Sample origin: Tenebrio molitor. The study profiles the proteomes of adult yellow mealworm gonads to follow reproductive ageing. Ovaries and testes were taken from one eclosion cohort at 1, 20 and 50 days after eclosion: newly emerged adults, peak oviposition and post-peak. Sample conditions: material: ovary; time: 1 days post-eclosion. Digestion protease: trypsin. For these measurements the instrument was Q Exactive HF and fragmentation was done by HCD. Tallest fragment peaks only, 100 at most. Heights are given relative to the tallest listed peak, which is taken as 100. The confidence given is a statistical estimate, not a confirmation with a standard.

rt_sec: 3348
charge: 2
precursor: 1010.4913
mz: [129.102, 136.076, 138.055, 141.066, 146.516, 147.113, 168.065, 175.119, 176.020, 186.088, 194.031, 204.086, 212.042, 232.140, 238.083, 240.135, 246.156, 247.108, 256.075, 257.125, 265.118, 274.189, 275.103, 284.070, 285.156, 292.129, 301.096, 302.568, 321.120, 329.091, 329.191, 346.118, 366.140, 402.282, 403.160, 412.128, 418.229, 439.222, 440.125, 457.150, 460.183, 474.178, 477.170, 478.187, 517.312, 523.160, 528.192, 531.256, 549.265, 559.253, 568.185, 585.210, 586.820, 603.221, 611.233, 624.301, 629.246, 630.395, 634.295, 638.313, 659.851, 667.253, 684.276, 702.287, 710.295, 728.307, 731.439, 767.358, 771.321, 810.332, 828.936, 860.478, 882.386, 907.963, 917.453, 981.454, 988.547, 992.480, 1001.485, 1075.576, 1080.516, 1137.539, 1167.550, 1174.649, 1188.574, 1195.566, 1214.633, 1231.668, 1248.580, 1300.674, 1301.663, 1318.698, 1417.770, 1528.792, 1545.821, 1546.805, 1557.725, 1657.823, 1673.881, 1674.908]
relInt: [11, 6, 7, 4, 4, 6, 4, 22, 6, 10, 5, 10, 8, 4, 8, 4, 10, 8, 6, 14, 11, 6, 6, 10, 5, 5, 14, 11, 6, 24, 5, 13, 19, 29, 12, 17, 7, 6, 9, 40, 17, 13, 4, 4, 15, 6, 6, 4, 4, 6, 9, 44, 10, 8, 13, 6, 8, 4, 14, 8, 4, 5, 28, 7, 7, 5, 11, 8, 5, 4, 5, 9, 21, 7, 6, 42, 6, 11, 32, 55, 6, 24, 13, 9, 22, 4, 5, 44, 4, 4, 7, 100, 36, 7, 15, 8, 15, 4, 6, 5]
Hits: {"E(cam)C(cam)QQVSGVSQETIDKVR": "good", "(cam)-EC(cam)QQVSGVSQETIDKVR": "speculative"}
Molecular formula: C81H138N26O32S
Calculated mass: 2018.9691 Da
Explained intensity: 49%
Neutral mass: 2018.968 Da
Marked peaks under the best match:
175.119  y1
257.125  int QQ
274.189  y2
329.091  b2-H2O
402.282  y3
457.150  b3-H2O
517.312  y4
585.210  b4-H2O
603.221  b4
630.395  y5
659.851  y12^2
684.276  b5-H2O
702.287  b5
731.439  y6
771.321  b6-H2O
828.936  y15-NH3^2
860.478  y7
917.453  y16^2
988.547  y8
1001.485  prec-H2O^2
1075.576  y9
1174.649  y10
1214.633  y11-NH3
1231.668  y11
1300.674  y12-H2O
1301.663  y12-NH3
1318.698  y12
1417.770  y13
1528.792  y14-NH3
1545.821  y14
1673.881  y15